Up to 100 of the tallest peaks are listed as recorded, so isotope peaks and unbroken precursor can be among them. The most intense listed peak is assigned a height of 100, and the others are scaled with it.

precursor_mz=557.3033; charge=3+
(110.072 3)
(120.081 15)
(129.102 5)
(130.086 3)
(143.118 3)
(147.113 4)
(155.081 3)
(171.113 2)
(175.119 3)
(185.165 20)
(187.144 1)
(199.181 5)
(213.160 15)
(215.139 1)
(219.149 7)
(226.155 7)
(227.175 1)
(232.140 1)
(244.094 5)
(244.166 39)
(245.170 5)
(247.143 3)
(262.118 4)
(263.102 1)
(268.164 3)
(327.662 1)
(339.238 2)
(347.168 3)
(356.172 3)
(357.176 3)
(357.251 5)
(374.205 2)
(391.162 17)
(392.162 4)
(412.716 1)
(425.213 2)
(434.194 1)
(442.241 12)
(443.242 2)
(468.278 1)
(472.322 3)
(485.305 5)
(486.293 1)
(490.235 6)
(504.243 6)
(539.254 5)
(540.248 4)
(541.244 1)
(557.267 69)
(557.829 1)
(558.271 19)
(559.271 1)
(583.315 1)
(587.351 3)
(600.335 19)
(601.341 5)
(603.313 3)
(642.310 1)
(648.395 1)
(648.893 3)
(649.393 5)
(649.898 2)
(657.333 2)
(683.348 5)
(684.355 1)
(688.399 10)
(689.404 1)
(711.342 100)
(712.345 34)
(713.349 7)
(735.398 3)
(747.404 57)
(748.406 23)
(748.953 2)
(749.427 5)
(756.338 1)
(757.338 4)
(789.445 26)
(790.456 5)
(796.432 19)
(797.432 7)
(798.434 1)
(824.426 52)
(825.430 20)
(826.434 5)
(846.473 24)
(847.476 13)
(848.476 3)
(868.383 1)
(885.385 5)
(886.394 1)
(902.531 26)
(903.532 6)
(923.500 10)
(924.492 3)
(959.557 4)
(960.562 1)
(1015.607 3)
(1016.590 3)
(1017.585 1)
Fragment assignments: b7 711.342 | y6 747.404 | b8 824.426 | y2 244.166 | b7 M+1 712.345 | y7 846.473 | y6 M+1 748.406 | LV-CO internal 185.165 | b8 M+1 825.430 | a8 796.432 | y5 600.335 | FNQ[+0.9840] internal 391.162 | immonium F 120.081 | LV internal 213.160 | y7 M+1 847.476 | b4 442.241 | b9 923.500 | b7 M+2 713.349 | a8 M+1 797.432 | VF-CO internal 219.149 | y2-H2O 226.155 | FNQ[+0.9840]L internal 504.243 | y3 357.251 | NQ[+0.9840] internal 244.094 | a7 683.348 | b5-H2O 539.254 | b8 M+2 826.434 | y5 M+1 601.341 | y2 M+1 245.170 | y1-H2O 129.102 | y1 147.113 | FN internal 262.118 | y8 959.557 | FNQ[+0.9840] internal M+1 392.162 | y7 M+2 848.476 | PG internal 155.081 | VF internal 247.143 | NQ[+0.9840]L internal 357.176 | PGL internal 268.164 | b7^2 356.172 | b7-H2O^2 347.168 | y1-NH3 130.086 | AV-CO internal 143.118 | b12^2 657.333 | y6^2 374.205 | y3-H2O 339.238 | b4-NH3 425.213 | AV internal 171.113 | b4 M+1 443.242 | y5-NH3 583.315 | b8^2 412.716 | y4 486.293 | b6^2 327.662 | a7 M+1 684.355 | y8 M+1 960.562 | a8 M+2 798.434
ID: RAVDDPGLVFNQ[+0.9840]LPK 50%; or RAVDDPGLVFN[+0.9840]QLPK 45%
The peaks do not settle the modification site.
Source protein: Oxidative stress-induced growth inhibitor 1 (OSGIN1, Q9UJX0)

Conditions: Sampled organism(s): Homo sapiens. enzyme=trypsin. Note that fragmentation was by HCD.